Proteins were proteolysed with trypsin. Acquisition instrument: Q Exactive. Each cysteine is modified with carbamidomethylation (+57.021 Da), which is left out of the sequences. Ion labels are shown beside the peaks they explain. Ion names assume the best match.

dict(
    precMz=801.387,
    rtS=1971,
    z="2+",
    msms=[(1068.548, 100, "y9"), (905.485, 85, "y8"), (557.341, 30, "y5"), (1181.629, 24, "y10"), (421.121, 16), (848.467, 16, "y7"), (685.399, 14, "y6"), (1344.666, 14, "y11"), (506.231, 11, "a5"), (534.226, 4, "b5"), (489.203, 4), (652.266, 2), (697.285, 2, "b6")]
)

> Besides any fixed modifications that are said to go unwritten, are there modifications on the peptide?
Yes. Modification list: dioxidation on M4.

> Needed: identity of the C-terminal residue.
It is arginine (R).

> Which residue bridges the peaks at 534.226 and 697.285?
The distance between the peaks is 163.059, which fits the residue mass of tyrosine (Y), 163.063.

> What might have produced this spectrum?
AGEM[Dioxidation]LYGYQPLATR
Match confidence: 0.90

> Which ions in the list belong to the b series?
b5 and b6.

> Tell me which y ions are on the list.
y5, y6, y7, y8, y9, y10 and y11.

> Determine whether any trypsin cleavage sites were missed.
No.

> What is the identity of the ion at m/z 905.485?
m/z 905.485 is y8: the last 8 residues (GYQPLATR), charge 1+.